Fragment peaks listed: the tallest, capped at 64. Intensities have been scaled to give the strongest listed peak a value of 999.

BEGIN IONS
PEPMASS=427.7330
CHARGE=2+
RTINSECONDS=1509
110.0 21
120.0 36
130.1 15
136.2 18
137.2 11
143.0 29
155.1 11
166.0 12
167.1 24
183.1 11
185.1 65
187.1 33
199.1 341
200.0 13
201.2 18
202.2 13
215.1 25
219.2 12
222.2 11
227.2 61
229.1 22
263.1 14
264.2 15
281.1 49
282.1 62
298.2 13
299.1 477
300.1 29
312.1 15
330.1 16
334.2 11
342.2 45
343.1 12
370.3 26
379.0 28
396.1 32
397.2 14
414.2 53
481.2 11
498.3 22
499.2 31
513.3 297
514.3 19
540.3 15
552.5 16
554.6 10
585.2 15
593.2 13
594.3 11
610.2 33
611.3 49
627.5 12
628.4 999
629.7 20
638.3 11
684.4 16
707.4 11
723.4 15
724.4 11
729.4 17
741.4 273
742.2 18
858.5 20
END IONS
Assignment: LLDVDNR[+10.0083]
Confidence in the match: confident, 99%
Modified residues: a heavy SILAC label on R7 | Intensity explained: 78% | Protein match: Cytochrome c oxidase subunit 2 (MT-CO2, P00403) | Organism: Homo sapiens | Precursor neutral mass: 853.451 Da | Order not fixed by the main ion series: none
Peak labels: 167.1 y1-H2O+, 185.1 y1+, 199.1 a2+, 227.2 b2+, 281.1 y2-H2O+, 282.1 y2-NH3+, 299.1 y2+, 342.2 b3+, 396.1 y3-H2O+, 414.2 y3+, 513.3 y4+, 514.3 y4+ 13C, 611.3 y5-NH3+, 628.4 y5+, 741.4 y6+, 742.2 y6+ 13C

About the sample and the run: The sample derives from Homo sapiens. Sample conditions: strain: HEK293 Flp-In T-REx; material: whole cell lysate; medium: SILAC DMEM high glucose with 10% dialyzed FBS; time: 72 h after siRNA transfection; silac mix: TRABD siRNA versus non-targeting siRNA. Protein digestion was performed with trypsin. MS/MS on Orbitrap Ascend, fragmentation by HCD. Fragments were measured at unit resolution, so match them within 0.5 m/z.